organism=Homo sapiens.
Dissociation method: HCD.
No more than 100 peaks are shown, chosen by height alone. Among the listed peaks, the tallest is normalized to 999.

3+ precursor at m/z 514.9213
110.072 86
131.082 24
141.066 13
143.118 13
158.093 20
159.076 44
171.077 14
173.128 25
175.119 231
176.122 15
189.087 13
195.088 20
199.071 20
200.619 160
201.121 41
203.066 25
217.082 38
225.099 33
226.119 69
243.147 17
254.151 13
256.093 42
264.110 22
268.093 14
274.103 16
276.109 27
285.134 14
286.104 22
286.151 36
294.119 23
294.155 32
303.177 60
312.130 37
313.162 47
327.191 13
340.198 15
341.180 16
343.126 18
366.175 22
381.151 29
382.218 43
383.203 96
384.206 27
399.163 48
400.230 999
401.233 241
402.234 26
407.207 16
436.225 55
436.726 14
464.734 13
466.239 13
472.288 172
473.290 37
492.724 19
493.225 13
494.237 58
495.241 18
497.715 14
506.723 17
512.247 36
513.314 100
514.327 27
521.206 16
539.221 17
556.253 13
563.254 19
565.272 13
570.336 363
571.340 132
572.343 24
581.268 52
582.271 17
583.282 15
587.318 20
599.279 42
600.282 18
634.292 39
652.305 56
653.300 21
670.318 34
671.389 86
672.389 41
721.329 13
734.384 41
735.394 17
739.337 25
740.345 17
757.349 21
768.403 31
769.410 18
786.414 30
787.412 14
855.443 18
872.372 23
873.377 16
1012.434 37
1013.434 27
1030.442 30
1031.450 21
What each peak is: y1 +R (175.119), y2 +Q (303.177), y3 +P (400.230), y3(2+) (200.619), y4 +L (513.314), y5 +G (570.336), y6 +T (671.389), y7 +D (786.414), b3 +SSH (312.130), b4 +S (399.163), b5 +L (512.247), b6 +S (599.279), b7 +A (670.318), b8 +S (757.349), b9 +D (872.372), b11 +TG (1030.442), y1-NH3 (158.093), y2-NH3 (286.151), y3-H2O (382.218), y3-NH3 (383.203), y6-H2O(2+) (327.191), y7-H2O (768.403), b3-H2O (294.119), b4-H2O (381.151), b5-H2O (494.237), b6-H2O (581.268), b7-H2O (652.305), b8-H2O (739.337), b11-H2O (1012.434), b11-H2O(2+) (506.723), internal SA-CO (131.082), internal SA-H2O (141.066), internal SA (159.076), internal DT-CO (189.087), internal DT-H2O (199.071), internal SD (203.066), internal DT (217.082), internal SH (225.099), internal PQ (226.119), internal ASD-H2O (256.093), internal ASD (274.103), immonium H (110.072), y1 13C (176.122), y3(2+) 13C (201.121), y3-NH3 13C (384.206), y3 13C (401.233), y3 13C2 (402.234), b5-H2O 13C (495.241), y5 13C (571.340), y5 13C2 (572.343), b6-H2O 13C (582.271), b6 13C (600.282), y6 13C (672.389), b8-H2O 13C (740.345), y7-H2O 13C (769.410), y7 13C (787.412), b9 13C (873.377), b11-H2O 13C (1013.434), b11 13C (1031.450)
Possible identities:
- SSHSLSASDTGLPQR	0.99
Mods: none; Elemental formula: C62H103N21O25; Protein's organism: Homo sapiens; Neutral mass: 1541.742 Da; Residues whose order the peaks leave open: S1-H3